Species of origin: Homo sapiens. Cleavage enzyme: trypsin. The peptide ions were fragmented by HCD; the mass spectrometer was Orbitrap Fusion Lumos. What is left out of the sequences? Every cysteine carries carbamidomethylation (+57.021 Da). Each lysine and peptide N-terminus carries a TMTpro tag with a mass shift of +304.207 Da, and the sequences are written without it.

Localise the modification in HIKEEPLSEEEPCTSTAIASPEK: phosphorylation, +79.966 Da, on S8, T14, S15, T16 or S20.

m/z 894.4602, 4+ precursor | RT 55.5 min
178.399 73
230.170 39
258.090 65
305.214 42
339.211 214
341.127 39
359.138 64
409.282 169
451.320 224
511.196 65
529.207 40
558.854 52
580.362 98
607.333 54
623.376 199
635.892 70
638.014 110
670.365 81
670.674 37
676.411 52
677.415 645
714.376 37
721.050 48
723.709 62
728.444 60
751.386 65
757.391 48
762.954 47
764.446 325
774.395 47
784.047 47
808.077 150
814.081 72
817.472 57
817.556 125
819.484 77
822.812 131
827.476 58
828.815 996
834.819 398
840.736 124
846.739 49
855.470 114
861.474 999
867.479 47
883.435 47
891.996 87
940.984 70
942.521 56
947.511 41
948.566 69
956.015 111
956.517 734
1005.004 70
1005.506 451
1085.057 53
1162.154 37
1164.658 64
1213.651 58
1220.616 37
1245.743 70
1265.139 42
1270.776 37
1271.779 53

The ions b11(3+) at 670.674, b10(2+) at 940.984 and b11(2+) at 1005.506 fit S8 and not T14. The modification must be on S8, not on S15, to fit b11(3+) at 670.674, b10(2+) at 940.984 and b11(2+) at 1005.506. The observation of b11(3+) at 670.674, b10(2+) at 940.984 and b11(2+) at 1005.506 is consistent with S8 and inconsistent with T16. The residue carrying it is S8: HIKEEPLS(ph)EEEPCTSTAIASPEK.

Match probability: 0.99
Fragment assignments: 258.09: int. PC | 305.21: intact tag | 339.21: y3(2+) | 341.13: int. PCT-18 | 359.14: int. PCT | 451.32: y1 | 558.85: b4(2+) | 580.36: y2 | 623.38: b5(2+) | 670.67: b11(3+) | 677.42: y3 | 728.44: b7(2+) | 762.95: b8-98(2+) | 764.45: y4 | 817.47: y5-18 | 827.48: b9-98(2+) | 892.00: b10-98(2+) | 940.98: b10(2+) | 948.57: y6 | 956.52: b11-98(2+) | 1005.51: b11(2+) | 1085.06: b13-98(2+) | 1245.74: b5 | 1265.14: b17-98(2+)